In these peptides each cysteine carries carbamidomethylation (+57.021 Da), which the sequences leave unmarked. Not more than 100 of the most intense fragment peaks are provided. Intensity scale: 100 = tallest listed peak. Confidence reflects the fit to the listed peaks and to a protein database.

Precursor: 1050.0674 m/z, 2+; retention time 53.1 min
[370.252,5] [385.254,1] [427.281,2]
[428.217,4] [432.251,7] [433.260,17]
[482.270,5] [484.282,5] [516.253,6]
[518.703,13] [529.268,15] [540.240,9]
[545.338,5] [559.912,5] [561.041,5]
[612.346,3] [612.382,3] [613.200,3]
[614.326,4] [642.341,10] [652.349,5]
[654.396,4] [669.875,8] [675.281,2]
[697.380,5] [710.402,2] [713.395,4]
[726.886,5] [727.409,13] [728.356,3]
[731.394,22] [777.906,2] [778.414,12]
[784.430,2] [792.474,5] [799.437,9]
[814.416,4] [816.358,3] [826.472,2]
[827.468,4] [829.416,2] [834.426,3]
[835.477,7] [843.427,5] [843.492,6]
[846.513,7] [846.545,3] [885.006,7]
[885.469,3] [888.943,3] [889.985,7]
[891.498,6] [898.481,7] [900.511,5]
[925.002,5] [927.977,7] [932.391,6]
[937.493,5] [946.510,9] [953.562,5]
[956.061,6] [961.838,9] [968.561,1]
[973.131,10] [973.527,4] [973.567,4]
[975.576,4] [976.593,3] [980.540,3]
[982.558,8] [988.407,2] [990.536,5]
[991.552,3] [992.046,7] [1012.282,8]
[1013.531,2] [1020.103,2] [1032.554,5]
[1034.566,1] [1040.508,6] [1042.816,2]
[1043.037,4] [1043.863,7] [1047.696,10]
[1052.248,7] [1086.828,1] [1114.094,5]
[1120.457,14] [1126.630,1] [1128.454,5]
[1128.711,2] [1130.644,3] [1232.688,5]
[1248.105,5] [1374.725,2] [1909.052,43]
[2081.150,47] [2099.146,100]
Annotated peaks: {"y4": 432.25, "y5": 545.34, "y7": 731.39, "y9": 973.53, "b3": 370.25, "b5": 614.33, "b6": 727.41, "b8": 885.47, "b9": 1013.53, "b10": 1126.63, "b13++": 713.40, "b14++": 777.91, "b16++": 898.48, "b17": 1909.05, "b18++": 990.54, "y8-H2O": 826.47, "y8-NH3": 827.47, "b4-NH3": 482.27, "b16-NH3++": 889.99, "b17-NH3++": 946.51, "precursor": 2099.15}
Candidate peptides:
* KQLEDIASQLELGEIQLAT (confidence 99%)
Modifications: none
Elemental formula: C91H155N23O33
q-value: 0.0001
From protein: ATP synthase subunit delta, chloroplastic (ATPD, Q9SSS9)
Position in protein: 216-234
Organism: Arabidopsis thaliana
Observed mass: 2098.120 Da

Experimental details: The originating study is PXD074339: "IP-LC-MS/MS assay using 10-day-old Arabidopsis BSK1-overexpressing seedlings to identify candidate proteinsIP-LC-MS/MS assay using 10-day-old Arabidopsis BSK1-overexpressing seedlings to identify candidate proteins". The sample comes from Arabidopsis thaliana. Experimental condition: material: seedlings; time: 10 days; extract: anti-GFP immunoprecipitation. Digestion protease: trypsin. Which instrument and fragmentation? timsTOF Pro and CID.